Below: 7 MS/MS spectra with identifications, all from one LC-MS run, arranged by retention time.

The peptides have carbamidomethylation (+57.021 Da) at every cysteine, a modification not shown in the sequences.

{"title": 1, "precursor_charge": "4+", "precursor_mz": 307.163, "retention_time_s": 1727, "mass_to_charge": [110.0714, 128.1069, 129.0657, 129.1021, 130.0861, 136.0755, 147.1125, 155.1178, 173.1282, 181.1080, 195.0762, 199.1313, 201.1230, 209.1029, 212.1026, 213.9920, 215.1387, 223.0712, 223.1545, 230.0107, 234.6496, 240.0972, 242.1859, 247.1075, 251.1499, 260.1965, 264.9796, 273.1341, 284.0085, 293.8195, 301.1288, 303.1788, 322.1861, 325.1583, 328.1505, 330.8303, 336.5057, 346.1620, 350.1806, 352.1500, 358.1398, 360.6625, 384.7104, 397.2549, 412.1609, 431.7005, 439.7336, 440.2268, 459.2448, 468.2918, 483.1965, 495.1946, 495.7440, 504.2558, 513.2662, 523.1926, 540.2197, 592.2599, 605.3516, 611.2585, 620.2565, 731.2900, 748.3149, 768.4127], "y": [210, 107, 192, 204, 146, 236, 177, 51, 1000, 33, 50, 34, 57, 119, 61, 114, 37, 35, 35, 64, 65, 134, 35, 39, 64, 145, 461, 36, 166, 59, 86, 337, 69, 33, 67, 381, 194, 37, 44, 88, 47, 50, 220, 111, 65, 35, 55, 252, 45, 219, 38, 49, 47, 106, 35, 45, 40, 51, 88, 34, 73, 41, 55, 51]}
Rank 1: SIEQYHAHLK
How sure: confident, 99%
Calculated monoisotopic mass: 1224.6251 Da
From protein: Zinc finger matrin-type protein 4 (ZMAT4, Q9H898)
Organism: Homo sapiens
Explained peaks: 110.07 -> imm. H; 129.10 -> y1-H2O; 130.09 -> y1-NH3; 136.08 -> imm. Y; 147.11 -> y1; 173.13 -> a2; 181.11 -> HA-CO internal; 199.13 -> y3++; 201.12 -> b2; 209.10 -> HA internal; 223.15 -> HL-CO internal; 234.65 -> y4++; 242.19 -> y2-H2O; 251.15 -> HL internal; 260.20 -> y2; 273.13 -> YH-CO internal; 301.13 -> YH internal; 303.18 -> y5++; 322.19 -> AHL internal; 346.16 -> HAH internal; 384.71 -> y6++; 397.25 -> y3; 440.23 -> y7-NH3++; 459.24 -> HAHL internal; 468.29 -> y4; 504.26 -> y8-H2O++; 513.27 -> y8++; 605.35 -> y5; 768.41 -> y6

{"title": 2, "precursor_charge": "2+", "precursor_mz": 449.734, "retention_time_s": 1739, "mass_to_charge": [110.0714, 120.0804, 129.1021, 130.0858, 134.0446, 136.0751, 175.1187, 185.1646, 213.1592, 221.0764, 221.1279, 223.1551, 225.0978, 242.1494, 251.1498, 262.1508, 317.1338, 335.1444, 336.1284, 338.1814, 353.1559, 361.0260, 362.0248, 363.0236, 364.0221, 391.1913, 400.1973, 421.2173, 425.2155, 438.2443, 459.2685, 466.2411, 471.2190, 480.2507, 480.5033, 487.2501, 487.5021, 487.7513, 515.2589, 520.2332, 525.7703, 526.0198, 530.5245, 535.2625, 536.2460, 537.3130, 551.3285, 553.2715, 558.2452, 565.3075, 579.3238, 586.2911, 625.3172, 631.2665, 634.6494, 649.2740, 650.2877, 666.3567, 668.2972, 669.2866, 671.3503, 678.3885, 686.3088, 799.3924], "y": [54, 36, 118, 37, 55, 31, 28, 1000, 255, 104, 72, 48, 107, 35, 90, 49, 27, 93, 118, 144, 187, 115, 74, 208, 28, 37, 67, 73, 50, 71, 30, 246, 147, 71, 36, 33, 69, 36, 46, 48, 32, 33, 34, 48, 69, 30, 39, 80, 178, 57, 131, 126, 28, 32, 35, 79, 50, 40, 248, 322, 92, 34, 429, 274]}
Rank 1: VLQSHISD
How sure: confident, 99%
Calculated monoisotopic mass: 897.4556 Da
Explained peaks: 110.07 -> imm. H; 134.04 -> y1; 185.16 -> a2; 213.16 -> b2; 221.08 -> y2; 223.16 -> HI-CO internal; 225.10 -> SH internal; 242.15 -> LQ internal; 251.15 -> HI internal; 335.14 -> y6-NH3++; 338.18 -> SHI internal; 353.16 -> QSH internal; 391.19 -> y7-H2O++; 400.20 -> y7++; 425.22 -> SHIS internal; 466.24 -> LQSH internal; 471.22 -> y4; 537.31 -> a5; 558.25 -> y5; 565.31 -> b5; 668.30 -> y6-H2O; 669.29 -> y6-NH3; 678.39 -> b6; 686.31 -> y6; 799.39 -> y7

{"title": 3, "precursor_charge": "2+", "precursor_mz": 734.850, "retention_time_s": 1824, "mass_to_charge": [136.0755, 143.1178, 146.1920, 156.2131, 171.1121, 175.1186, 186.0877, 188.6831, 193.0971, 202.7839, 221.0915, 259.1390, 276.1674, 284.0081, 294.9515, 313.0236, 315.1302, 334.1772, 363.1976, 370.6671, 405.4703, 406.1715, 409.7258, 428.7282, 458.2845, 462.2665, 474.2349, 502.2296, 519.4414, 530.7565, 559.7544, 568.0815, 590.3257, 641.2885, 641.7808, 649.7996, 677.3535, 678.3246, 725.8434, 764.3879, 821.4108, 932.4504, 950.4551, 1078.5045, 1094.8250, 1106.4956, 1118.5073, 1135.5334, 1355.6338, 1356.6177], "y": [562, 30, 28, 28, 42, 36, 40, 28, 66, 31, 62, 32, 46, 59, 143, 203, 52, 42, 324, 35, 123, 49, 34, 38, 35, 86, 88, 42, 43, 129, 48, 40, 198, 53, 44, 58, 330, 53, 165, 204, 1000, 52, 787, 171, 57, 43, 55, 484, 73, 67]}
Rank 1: IGYGQEGSSGAVSTR
How sure: confident, 99%
Calculated monoisotopic mass: 1467.6954 Da
Explained peaks: 136.08 -> imm. Y; 143.12 -> a2; 171.11 -> b2; 175.12 -> y1; 186.09 -> GQ internal; 193.10 -> GY-CO internal; 221.09 -> GY internal; 259.14 -> y2-NH3; 276.17 -> y2; 315.13 -> GQE internal; 334.18 -> b3; 363.20 -> y3; 406.17 -> GYGQ internal; 462.27 -> y4; 502.23 -> b5-NH3; 530.76 -> y11-H2O++; 559.75 -> y12-NH3++; 590.33 -> y6; 641.29 -> y13-NH3++; 649.80 -> y13++; 677.35 -> y7; 725.84 -> precursor-H2O++; 764.39 -> y8; 821.41 -> y9; 932.45 -> y10-H2O; 950.46 -> y10; 1078.50 -> y11; 1106.50 -> b12; 1118.51 -> y12-NH3; 1135.53 -> y12; 1355.63 -> y14

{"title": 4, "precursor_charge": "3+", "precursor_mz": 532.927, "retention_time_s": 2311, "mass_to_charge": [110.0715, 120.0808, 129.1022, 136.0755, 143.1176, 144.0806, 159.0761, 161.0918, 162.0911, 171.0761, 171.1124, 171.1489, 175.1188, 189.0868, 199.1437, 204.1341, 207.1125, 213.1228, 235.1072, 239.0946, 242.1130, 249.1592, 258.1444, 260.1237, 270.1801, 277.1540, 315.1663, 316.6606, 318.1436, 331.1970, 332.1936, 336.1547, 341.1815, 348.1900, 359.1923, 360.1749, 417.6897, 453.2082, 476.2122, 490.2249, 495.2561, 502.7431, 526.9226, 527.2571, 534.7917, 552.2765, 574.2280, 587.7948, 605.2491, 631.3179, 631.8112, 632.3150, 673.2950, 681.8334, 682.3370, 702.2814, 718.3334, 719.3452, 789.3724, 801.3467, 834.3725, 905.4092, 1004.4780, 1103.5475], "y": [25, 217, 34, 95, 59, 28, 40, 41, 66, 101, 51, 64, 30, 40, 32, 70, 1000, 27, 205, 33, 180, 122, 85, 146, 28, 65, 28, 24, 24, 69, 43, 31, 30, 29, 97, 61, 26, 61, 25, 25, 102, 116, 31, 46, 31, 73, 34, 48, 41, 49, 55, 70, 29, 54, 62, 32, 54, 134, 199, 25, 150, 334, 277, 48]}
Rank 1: SFTSAVVADSHYQGK
How sure: confident, 99%
Calculated monoisotopic mass: 1595.7580 Da
From protein: Zinc finger matrin-type protein 4 (ZMAT4, Q9H898)
Organism: Homo sapiens
Explained peaks: 110.07 -> imm. H; 120.08 -> imm. F; 129.10 -> y1-H2O; 136.08 -> imm. Y; 143.12 -> AV-CO internal; 159.08 -> SA internal; 161.09 -> TS-CO internal; 171.08 -> TS-H2O internal; 171.11 -> AV internal; 171.15 -> VV-CO internal; 189.09 -> TS internal; 199.14 -> VV internal; 204.13 -> y2; 207.11 -> a2; 235.11 -> b2; 242.11 -> TSA-H2O internal; 258.14 -> SAV internal; 260.12 -> TSA internal; 270.18 -> AVV internal; 315.17 -> y3-NH3; 316.66 -> y5++; 318.14 -> b3-H2O; 332.19 -> y3; 336.15 -> b3; 359.19 -> TSAV internal; 360.17 -> y6++; 417.69 -> y7++; 453.21 -> y8++; 476.21 -> b5-H2O; 495.26 -> y4; 502.74 -> y9++; 526.92 -> precursor-H2O+++; 527.26 -> precursor-H2O+++ M+1; 552.28 -> y10++; 587.79 -> y11++; 632.32 -> y5; 681.83 -> y13++; 682.34 -> y13++ M+1; 719.35 -> y6; 834.37 -> y7; 905.41 -> y8; 1004.48 -> y9; 1103.55 -> y10

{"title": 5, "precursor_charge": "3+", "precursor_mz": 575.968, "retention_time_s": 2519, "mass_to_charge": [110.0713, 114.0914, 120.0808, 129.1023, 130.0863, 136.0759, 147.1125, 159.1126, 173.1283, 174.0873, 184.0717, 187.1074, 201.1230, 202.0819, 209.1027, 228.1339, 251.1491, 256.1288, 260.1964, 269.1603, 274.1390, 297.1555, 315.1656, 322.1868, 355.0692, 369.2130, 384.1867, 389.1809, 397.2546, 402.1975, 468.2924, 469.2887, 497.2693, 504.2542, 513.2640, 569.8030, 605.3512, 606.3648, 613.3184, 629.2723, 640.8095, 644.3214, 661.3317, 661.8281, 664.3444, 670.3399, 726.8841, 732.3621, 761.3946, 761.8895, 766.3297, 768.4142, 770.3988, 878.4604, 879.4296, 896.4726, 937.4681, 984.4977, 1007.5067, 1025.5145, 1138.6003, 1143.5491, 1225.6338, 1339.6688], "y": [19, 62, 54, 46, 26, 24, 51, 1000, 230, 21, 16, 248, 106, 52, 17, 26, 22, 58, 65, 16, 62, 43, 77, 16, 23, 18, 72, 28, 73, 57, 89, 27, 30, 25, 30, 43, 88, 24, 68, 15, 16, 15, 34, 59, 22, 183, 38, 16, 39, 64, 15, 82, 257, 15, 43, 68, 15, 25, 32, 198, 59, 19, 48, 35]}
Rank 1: SVSLNSIEQYHAHLK
How sure: confident, 99%
Calculated monoisotopic mass: 1724.8846 Da
From protein: Zinc finger matrin-type protein 4 (ZMAT4, Q9H898)
Organism: Homo sapiens
Explained peaks: 110.07 -> imm. H; 129.10 -> y1-H2O; 130.09 -> y1-NH3; 136.08 -> imm. Y; 147.11 -> y1; 159.11 -> a2; 173.13 -> SL-CO internal; 174.09 -> NS-CO internal; 184.07 -> NS-H2O internal; 187.11 -> b2; 201.12 -> SL internal; 202.08 -> NS internal; 209.10 -> HA internal; 228.13 -> LN internal; 251.15 -> HL internal; 256.13 -> b3-H2O; 260.20 -> y2; 274.14 -> b3; 297.16 -> SLN-H2O internal; 315.17 -> SLN internal; 322.19 -> AHL internal; 369.21 -> b4-H2O; 397.25 -> y3; 402.20 -> SLNS internal; 468.29 -> y4; 504.25 -> y8-H2O++; 513.26 -> y8++; 569.80 -> y9++; 605.35 -> y5; 613.32 -> y10++; 661.33 -> y11-H2O++; 661.83 -> y11-NH3++; 670.34 -> y11++; 726.88 -> y12++; 761.39 -> y13-H2O++; 761.89 -> y13-NH3++; 768.41 -> y6; 770.40 -> y13++; 896.47 -> y7; 1007.51 -> y8-H2O; 1025.51 -> y8; 1138.60 -> y9; 1225.63 -> y10; 1339.67 -> y11

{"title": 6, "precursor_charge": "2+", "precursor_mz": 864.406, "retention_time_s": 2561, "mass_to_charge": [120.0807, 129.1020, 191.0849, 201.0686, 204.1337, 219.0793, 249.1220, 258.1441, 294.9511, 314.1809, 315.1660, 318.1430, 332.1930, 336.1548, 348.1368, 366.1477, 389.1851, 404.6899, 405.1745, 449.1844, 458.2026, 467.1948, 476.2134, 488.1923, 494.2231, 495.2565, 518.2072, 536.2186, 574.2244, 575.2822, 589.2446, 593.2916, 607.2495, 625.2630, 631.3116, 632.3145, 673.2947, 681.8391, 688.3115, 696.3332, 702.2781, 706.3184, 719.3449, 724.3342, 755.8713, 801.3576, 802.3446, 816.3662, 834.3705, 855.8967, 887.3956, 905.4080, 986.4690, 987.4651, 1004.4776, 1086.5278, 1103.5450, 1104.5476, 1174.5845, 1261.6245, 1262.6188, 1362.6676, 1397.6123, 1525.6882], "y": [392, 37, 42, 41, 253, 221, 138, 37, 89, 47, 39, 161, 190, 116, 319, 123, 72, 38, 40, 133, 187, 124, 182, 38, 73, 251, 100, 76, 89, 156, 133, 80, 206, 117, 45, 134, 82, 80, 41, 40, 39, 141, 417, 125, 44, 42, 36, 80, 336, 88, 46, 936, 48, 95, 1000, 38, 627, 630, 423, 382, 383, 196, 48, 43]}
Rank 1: MSFTSAVVADSHYQGK
How sure: confident, 99%
Calculated monoisotopic mass: 1726.7985 Da
From protein: Zinc finger matrin-type protein 4 (ZMAT4, Q9H898)
Organism: Homo sapiens
Explained peaks: 120.08 -> imm. F; 129.10 -> y1-H2O; 191.08 -> a2; 201.07 -> b2-H2O; 204.13 -> y2; 219.08 -> b2; 249.12 -> FT internal; 258.14 -> SAV internal; 314.18 -> y3-H2O; 315.17 -> y3-NH3; 318.14 -> SFT-H2O internal; 332.19 -> y3; 336.15 -> SFT internal; 348.14 -> b3-H2O; 366.15 -> b3; 449.18 -> b4-H2O; 467.19 -> b4; 495.26 -> y4; 536.22 -> b5-H2O; 607.25 -> b6-H2O; 625.26 -> b6; 631.31 -> y12++; 632.31 -> y5; 681.84 -> y13++; 696.33 -> a7; 706.32 -> b7-H2O; 719.34 -> y6; 724.33 -> b7; 816.37 -> y7-H2O; 834.37 -> y7; 855.90 -> precursor-NH3++; 887.40 -> y8-H2O; 905.41 -> y8; 986.47 -> y9-H2O; 1004.48 -> y9; 1086.53 -> y10-NH3; 1103.55 -> y10; 1104.55 -> y10 M+1; 1174.58 -> y11; 1261.62 -> y12; 1262.62 -> y12 M+1; 1362.67 -> y13

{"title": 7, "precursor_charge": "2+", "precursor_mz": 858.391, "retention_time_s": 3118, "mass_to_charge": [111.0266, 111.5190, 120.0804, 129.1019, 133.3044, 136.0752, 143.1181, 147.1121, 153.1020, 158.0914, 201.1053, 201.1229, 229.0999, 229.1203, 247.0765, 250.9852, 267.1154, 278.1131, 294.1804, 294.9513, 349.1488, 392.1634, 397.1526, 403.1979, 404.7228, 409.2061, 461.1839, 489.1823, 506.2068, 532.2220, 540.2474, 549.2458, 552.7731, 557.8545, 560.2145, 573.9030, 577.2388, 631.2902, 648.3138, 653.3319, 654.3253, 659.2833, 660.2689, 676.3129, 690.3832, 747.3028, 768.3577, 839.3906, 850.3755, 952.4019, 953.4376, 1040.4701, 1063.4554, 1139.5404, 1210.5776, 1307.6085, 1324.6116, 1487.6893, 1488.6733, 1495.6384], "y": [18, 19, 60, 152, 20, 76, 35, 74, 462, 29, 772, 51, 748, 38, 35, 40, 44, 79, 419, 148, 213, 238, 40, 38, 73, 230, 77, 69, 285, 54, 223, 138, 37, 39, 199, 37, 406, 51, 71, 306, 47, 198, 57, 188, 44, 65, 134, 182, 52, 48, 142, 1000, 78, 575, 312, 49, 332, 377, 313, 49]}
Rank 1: PMYNAVSNADLMDFK
How sure: confident, 99%
Calculated monoisotopic mass: 1714.7695 Da
From protein: Natriuretic peptides A (NPPA, P01160)
Organism: Homo sapiens
Explained peaks: 120.08 -> imm. F; 129.10 -> y1-H2O; 136.08 -> imm. Y; 147.11 -> y1; 201.11 -> a2; 229.10 -> b2; 247.08 -> MD internal; 278.11 -> YN internal; 294.18 -> y2; 349.15 -> YNA internal; 392.16 -> b3; 409.21 -> y3; 489.18 -> b4-NH3; 506.21 -> b4; 540.25 -> y4; 549.25 -> a5; 560.21 -> b5-NH3; 577.24 -> b5; 648.31 -> a6; 653.33 -> y5; 659.28 -> b6-NH3; 676.31 -> b6; 768.36 -> y6; 839.39 -> y7; 953.44 -> y8; 1040.47 -> y9; 1063.46 -> b10; 1139.54 -> y10; 1210.58 -> y11; 1307.61 -> y12-NH3; 1324.61 -> y12; 1487.69 -> y13

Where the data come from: Source organism: Homo sapiens. Spectra were acquired by HCD fragmentation.